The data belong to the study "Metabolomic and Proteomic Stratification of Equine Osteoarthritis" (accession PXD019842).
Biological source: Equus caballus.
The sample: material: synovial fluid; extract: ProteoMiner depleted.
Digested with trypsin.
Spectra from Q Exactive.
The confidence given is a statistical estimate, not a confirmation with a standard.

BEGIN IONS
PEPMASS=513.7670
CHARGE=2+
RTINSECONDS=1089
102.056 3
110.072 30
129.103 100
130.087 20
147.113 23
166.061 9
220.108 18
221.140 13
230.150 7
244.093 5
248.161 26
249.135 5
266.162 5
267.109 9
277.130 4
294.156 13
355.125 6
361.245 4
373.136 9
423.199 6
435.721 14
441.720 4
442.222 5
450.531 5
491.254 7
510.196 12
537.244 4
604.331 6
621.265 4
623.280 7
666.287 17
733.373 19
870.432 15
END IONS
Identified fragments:
- 102.06: imm E
- 110.07: imm H
- 129.10: a1
- 130.09: y1-NH3
- 147.11: y1
- 230.15: y2-H2O
- 244.09: int. EN
- 248.16: y2
- 266.16: a2
- 267.11: int. HE
- 294.16: b2
- 355.13: int. ENE-H2O
- 361.25: y3
- 373.14: int. ENE
- 423.20: b3
- 435.72: y7²⁺
- 510.20: int. HENE
- 537.24: b4
- 604.33: y5
- 666.29: b5
- 733.37: y6
- 870.43: y7
Match: [Carbamidomethyl]-VHENEITK
Match probability: 90%
Formula: C43H71N13O16; Monoisotopic mass: 1025.5142 Da; Error: +5.1 ppm; Cleavages seen: 7 of 7; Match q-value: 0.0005; Protein: Decorin (DCN, O46542); Position in protein: 158-165; Species: Equus caballus; Neutral mass: 1025.519 Da; Order not fixed by the main ion series: none